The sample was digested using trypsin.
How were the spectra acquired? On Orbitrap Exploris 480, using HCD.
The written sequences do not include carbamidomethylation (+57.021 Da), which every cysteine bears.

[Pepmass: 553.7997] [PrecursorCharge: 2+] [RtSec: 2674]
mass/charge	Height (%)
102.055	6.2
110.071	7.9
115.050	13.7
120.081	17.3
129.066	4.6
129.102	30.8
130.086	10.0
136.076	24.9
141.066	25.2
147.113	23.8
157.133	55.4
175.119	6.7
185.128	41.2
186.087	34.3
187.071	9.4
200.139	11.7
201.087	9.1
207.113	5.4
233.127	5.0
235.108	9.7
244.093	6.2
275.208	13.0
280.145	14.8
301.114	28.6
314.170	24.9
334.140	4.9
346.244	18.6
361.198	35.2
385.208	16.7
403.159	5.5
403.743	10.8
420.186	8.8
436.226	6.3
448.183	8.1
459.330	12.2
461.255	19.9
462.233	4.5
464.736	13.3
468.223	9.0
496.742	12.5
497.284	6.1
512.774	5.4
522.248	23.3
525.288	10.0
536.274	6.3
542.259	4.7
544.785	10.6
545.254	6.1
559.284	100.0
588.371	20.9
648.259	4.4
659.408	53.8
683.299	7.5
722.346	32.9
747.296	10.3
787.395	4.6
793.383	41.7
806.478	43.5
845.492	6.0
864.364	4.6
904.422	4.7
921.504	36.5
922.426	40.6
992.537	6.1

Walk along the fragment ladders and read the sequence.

With m/z 553.7997 and charge 2+, the precursor has a neutral mass of 1105.585 Da.

Starting from water plus a proton (19.018), the y series reads from the C-terminus:
y1 147.113: +128.095 = K
y2 275.208: +128.095 = K
y3 346.244: +71.036 = A
y4 459.330: +113.086 = L/I
y5 588.371: +129.041 = E
y6 659.408: +71.037 = A
y7 806.478: +147.070 = F
y8 921.504: +115.026 = D
y9 992.537: +71.033 = A
Step from the last y ion to MH+: 114.06 = possibly N, or G + G

b ions read from the N-terminal end; the starting point is a proton (1.007):
b 115.050: +114.043 = possibly N, or G + G
b 186.087: +71.037 = A
b 301.114: +115.027 = D
b 448.183: +147.069 = F
b 648.259: +200.076 = maybe A + E; order not shown

Combined: [gap 114.043]ADFAELAKK. These steps give only the mass of each gap. L = Leu or Ile.

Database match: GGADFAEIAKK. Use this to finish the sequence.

GG accounts for the 114.043 gap (calc. 114.043).
Calculated mass 1105.577 Da; observed 1105.585 Da.

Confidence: 90%
Peak assignments: 147.113 -> y_1 | 275.208 -> y_2 | 346.244 -> y_3 | 459.330 -> y_4 | 588.371 -> y_5 | 659.408 -> y_6 | 806.478 -> y_7 | 403.743 -> y_7(2+) | 921.504 -> y_8 | 461.255 -> y_8(2+) | 992.537 -> y_9 | 525.288 -> y_10(2+) | 115.050 -> b_2 | 186.087 -> b_3 | 301.114 -> b_4 | 448.183 -> b_5 | 648.259 -> b_7 | 129.102 -> y_1-18 | 130.086 -> y_1-17 | 420.186 -> a_5 | 544.785 -> precursor-18(2+) | 244.093 -> int. GAD | 314.170 -> int. AEI | 334.140 -> int. ADF | 385.208 -> int. AEIA | 102.055 -> imm(E) | 120.081 -> imm(F)